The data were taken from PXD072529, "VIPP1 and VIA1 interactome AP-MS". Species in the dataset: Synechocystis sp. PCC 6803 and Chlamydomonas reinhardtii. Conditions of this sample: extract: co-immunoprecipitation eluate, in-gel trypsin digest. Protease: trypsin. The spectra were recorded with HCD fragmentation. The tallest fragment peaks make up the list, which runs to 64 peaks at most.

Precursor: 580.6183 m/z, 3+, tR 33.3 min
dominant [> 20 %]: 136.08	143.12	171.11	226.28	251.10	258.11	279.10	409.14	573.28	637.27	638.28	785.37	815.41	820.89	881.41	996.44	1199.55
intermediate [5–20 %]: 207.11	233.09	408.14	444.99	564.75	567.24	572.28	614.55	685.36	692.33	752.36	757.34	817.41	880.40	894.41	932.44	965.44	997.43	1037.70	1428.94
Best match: VAGEALAYAHDTQHEK
Confidence: 99%
Mods: none
Share of listed intensity explained: 36%
Cleavages seen: 8 of 15
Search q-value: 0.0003
Protein match: 26S proteasome non-ATPase regulatory subunit 1 homolog (CHLRE_17g727950v5, A0A2K3CQS9)
Species: Chlamydomonas reinhardtii
Observed mass: 1738.833 Da
Residues the ladder does not order: G3-E4, A5-A7, D11-Q13, H14-K16
Marked peaks:
207.11 → y3 2+ +HEK
757.34 → y6 +DTQ
894.41 → y7 +H
965.44 → y8 +A
564.75 → y9 2+ +Y
692.33 → y12 2+ +ALA
785.37 → y14 2+ +GE
820.89 → y15 2+ +A
171.11 → b2 +VA
143.12 → a2
258.11 → internal AGE
136.08 → imm. Y